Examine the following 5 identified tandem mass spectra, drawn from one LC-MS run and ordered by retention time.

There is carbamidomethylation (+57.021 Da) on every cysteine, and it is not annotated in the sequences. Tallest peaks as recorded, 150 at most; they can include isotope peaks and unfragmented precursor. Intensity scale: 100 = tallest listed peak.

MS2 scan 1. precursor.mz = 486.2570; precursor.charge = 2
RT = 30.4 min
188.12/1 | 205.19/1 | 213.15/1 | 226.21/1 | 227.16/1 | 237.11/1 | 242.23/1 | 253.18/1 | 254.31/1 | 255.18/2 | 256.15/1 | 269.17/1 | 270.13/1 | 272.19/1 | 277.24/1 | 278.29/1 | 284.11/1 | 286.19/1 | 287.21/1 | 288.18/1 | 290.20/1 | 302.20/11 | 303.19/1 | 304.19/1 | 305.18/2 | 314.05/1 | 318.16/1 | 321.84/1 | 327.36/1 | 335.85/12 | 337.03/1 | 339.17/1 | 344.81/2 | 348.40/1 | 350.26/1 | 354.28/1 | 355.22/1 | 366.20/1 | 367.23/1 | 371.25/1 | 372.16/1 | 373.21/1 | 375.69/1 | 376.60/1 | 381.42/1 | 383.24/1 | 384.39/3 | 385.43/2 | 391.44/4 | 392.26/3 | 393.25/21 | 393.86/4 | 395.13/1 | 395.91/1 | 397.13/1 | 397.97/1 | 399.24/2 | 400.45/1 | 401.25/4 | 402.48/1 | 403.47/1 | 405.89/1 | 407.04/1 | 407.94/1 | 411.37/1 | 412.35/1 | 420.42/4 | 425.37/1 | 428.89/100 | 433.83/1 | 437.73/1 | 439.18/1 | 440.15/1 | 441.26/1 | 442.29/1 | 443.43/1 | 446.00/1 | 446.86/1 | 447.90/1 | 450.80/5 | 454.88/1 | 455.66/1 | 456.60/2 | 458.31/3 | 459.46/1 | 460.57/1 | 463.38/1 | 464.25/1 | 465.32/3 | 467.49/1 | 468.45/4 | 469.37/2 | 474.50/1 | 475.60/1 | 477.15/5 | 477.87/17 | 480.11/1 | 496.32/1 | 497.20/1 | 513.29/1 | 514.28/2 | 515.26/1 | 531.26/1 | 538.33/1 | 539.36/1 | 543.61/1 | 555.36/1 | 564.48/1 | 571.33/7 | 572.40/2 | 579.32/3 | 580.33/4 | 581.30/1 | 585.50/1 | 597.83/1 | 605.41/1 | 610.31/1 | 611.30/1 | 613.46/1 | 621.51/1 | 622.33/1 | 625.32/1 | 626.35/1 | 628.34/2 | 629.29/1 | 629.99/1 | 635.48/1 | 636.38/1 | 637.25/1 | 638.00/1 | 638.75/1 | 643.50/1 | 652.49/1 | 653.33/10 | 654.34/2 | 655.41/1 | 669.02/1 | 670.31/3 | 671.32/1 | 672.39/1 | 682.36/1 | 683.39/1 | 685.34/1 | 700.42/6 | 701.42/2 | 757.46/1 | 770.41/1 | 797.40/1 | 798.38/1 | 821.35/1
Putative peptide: DRELRPW - 0.99
Monoisotopic mass: 970.4985 Da | Backbone bonds with an ion: 5 of 6 | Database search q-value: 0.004
Fragment assignments:
302.20  y2
458.31  y3
571.33  y4
700.42  y5
428.89  y6²⁺
401.25  b3
670.31  b5
335.85  b5²⁺
255.18  b2-NH3
653.33  b5-NH3
459.46  y3 13C
572.40  y4 13C
654.34  b5-NH3 13C
671.32  b5 13C
701.42  y5 13C

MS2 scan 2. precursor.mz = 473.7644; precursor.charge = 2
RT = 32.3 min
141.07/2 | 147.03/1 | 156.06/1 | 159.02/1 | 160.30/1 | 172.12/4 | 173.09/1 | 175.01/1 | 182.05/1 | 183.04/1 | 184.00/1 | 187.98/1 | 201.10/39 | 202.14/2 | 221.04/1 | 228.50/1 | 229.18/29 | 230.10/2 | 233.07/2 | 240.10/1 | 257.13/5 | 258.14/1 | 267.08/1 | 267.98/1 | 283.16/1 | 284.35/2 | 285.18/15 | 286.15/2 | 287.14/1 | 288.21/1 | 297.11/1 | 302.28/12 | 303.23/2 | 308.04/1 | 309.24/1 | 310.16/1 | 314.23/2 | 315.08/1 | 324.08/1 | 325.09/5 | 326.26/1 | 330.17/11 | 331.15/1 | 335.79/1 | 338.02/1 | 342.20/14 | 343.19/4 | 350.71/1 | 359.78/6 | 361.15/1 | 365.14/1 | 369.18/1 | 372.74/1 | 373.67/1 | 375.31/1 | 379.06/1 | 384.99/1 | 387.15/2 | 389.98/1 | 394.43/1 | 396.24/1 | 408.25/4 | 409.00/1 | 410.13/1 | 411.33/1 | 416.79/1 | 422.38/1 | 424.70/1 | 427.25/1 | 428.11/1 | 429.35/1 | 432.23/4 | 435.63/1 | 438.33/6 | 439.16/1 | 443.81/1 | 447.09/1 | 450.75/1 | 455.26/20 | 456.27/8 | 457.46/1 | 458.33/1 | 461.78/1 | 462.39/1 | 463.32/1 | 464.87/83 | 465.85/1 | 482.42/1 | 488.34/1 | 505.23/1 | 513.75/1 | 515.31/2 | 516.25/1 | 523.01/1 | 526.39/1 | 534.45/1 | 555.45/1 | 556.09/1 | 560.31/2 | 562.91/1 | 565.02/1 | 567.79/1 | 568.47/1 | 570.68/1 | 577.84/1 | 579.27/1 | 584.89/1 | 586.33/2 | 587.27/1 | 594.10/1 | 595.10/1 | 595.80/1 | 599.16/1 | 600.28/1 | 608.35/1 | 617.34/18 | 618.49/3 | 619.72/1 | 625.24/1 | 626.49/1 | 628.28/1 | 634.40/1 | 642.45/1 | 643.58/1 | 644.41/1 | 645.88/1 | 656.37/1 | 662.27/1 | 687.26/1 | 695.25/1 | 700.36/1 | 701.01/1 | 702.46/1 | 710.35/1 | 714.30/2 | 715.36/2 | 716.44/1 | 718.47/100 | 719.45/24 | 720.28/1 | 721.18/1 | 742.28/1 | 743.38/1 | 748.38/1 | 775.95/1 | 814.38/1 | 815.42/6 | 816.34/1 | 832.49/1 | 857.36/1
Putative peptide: N(deam)ITGKAGATL - 0.90
Monoisotopic mass: 945.5131 Da | Backbone bonds with an ion: 7 of 9 | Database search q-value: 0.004
Fragment assignments:
233.07  y2
432.23  y5
560.31  y6
617.34  y7
718.47  y8
359.78  y8²⁺
229.18  b2
330.17  b3
515.31  b5
586.33  b6
714.30  b8
815.42  b9
201.10  a2
302.28  a3
464.87  precursor-H2O²⁺
516.25  b5 13C
618.49  y7 13C
719.45  y8 13C
816.34  b9 13C

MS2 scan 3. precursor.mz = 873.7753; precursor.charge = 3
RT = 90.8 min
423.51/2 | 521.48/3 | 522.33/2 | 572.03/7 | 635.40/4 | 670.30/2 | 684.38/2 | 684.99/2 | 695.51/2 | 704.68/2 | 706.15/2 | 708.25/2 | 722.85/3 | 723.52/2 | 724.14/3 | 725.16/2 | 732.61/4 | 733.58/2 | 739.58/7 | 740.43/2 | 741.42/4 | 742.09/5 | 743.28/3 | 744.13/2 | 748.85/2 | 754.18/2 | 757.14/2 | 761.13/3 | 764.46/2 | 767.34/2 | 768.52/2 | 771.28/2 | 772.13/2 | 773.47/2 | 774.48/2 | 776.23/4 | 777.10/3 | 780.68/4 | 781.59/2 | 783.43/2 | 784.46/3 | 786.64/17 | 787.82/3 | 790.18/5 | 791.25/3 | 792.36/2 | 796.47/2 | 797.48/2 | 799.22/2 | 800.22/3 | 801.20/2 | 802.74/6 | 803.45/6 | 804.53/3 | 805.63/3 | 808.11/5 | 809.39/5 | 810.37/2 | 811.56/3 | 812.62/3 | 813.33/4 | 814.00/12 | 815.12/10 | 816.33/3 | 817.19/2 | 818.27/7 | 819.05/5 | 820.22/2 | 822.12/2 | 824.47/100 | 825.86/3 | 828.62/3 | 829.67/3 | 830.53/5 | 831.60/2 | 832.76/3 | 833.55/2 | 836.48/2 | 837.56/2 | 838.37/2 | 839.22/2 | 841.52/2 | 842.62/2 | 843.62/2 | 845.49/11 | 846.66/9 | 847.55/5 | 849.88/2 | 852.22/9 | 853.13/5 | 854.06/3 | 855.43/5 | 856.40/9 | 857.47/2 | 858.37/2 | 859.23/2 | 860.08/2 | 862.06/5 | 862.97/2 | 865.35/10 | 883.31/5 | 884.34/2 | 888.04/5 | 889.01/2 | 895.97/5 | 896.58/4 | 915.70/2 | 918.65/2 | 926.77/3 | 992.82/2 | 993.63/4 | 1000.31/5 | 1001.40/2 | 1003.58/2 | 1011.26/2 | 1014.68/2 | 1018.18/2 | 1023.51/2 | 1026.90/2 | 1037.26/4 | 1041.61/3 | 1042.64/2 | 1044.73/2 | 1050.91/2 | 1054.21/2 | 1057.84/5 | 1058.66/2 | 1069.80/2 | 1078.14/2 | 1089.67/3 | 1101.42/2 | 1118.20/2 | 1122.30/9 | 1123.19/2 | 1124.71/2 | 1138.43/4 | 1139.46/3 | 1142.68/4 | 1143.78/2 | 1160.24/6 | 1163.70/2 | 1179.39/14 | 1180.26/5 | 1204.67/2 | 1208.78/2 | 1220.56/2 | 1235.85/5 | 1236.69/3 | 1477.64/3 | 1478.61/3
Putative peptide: AKQHGIPIPVTPKNPWSM(ox)DENLM - 0.95
Monoisotopic mass: 2618.2985 Da | Backbone bonds with an ion: 9 of 22 | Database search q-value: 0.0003
Fragment assignments:
855.43  y7
1138.43  y9
1477.64  y12
635.40  b6
845.49  b8
1041.61  b10
1142.68  b11
1122.30  b20²⁺
1179.39  b21²⁺
786.64  b21³⁺
824.47  b22³⁺
1042.64  b10 13C
1139.46  y9 13C
1143.78  b11 13C
1478.61  y12 13C

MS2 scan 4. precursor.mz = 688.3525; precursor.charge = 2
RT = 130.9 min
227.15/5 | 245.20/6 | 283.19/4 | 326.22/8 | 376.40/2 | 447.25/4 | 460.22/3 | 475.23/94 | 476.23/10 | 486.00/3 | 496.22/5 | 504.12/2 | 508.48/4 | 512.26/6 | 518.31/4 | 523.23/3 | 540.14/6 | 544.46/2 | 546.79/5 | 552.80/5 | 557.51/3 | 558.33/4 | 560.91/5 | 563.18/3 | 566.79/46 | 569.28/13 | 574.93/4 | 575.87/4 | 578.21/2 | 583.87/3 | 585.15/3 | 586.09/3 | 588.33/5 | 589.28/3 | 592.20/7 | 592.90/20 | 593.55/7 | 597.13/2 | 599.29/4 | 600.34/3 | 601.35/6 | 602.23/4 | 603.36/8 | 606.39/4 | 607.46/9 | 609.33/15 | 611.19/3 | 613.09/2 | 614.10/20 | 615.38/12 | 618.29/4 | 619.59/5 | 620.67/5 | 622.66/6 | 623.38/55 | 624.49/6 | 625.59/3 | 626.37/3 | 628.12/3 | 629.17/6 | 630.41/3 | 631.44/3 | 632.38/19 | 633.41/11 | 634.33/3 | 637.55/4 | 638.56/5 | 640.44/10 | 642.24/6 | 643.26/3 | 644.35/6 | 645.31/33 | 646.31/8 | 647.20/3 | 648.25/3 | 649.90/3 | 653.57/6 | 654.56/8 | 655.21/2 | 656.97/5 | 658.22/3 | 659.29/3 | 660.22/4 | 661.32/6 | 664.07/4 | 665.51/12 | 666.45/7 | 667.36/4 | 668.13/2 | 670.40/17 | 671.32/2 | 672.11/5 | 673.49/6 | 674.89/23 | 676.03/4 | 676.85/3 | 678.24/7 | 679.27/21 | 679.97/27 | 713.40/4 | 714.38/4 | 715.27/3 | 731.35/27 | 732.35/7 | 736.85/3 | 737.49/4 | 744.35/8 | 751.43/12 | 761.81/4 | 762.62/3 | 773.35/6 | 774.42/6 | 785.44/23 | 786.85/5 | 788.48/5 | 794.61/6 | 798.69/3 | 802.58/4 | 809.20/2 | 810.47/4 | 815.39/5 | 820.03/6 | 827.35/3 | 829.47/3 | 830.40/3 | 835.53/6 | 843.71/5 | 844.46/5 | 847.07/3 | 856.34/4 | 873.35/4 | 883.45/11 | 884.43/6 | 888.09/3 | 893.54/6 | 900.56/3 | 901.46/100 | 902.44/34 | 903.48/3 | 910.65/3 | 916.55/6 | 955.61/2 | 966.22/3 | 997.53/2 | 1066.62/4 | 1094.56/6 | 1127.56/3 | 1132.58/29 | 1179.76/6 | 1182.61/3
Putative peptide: QSMITAVGIPEVM - 0.99
Monoisotopic mass: 1374.6887 Da | Backbone bonds with an ion: 7 of 12 | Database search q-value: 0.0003
Fragment assignments:
475.23  y4
588.33  y5
645.31  y6
744.35  y7
815.39  y8
916.55  y9
460.22  b4
632.38  b6
731.35  b7
788.48  b8
901.46  b9
1127.56  b11
883.45  b9-H2O
679.27  precursor-H2O²⁺
476.23  y4 13C
646.31  y6 13C
732.35  b7 13C
902.44  b9 13C

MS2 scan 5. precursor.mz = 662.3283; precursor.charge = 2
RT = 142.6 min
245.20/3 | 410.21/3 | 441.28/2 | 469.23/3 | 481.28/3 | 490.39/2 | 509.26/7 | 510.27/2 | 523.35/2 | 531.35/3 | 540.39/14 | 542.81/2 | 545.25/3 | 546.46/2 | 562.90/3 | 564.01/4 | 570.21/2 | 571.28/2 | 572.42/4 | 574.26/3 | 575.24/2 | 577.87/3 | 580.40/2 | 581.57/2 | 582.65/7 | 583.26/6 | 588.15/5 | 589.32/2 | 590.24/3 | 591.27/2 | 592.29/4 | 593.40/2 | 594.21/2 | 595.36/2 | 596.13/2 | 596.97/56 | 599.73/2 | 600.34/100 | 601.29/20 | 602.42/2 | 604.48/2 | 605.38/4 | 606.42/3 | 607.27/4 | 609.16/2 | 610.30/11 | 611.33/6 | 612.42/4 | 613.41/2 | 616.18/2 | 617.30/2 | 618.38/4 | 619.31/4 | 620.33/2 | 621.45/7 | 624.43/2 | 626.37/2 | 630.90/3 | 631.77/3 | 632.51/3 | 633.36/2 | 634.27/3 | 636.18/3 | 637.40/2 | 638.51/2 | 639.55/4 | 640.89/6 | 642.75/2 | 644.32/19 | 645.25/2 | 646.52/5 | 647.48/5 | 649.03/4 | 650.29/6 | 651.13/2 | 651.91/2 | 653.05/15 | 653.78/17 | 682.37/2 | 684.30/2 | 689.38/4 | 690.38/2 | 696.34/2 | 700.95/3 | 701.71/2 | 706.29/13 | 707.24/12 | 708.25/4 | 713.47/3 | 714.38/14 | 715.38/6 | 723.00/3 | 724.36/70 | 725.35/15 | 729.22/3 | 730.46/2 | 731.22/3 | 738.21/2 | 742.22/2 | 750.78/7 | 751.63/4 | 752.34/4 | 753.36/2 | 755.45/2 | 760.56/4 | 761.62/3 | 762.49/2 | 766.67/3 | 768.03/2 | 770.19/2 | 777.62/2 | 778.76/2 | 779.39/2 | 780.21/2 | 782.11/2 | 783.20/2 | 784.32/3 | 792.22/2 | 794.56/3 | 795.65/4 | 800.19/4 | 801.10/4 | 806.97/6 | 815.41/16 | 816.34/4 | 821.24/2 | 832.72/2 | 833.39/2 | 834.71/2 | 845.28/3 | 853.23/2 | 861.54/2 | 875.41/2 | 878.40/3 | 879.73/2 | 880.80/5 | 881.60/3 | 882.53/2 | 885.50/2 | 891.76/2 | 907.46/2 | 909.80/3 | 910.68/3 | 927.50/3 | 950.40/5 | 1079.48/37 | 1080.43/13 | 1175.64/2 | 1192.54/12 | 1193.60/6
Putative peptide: FFN(deam)VTNPEEIL - 0.95
Monoisotopic mass: 1322.6394 Da | Backbone bonds with an ion: 7 of 10 | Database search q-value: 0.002
Fragment assignments:
245.20  y2
600.34  y5
714.38  y6
815.41  y7
410.21  b3
509.26  b4
610.30  b5
724.36  b6
950.40  b8
1079.48  b9
1192.54  b10
592.29  b5-H2O
706.29  b6-H2O
481.28  a4
653.05  precursor-H2O²⁺
510.27  b4 13C
593.40  b5-H2O 13C
601.29  y5 13C
715.38  y6 13C
725.35  b6 13C
816.34  y7 13C
1080.43  b9 13C
1193.60  b10 13C

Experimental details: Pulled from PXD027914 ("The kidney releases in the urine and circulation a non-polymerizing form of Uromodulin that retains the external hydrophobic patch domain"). Species of origin: Homo sapiens. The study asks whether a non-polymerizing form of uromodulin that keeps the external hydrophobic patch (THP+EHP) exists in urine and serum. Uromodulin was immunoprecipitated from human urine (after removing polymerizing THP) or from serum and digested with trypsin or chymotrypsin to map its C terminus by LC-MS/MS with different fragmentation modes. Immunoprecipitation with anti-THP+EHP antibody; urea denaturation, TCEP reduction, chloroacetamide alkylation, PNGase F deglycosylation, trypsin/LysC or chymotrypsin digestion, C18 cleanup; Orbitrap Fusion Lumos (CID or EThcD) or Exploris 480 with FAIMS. Sample details: method: Orbitrap Fusion Lumos, chymotrypsin digest, CID. The enzyme used for digestion was chymotrypsin. The technique used to fragment the peptides was CID. Fragments were measured at unit resolution, so match them within 0.5 m/z.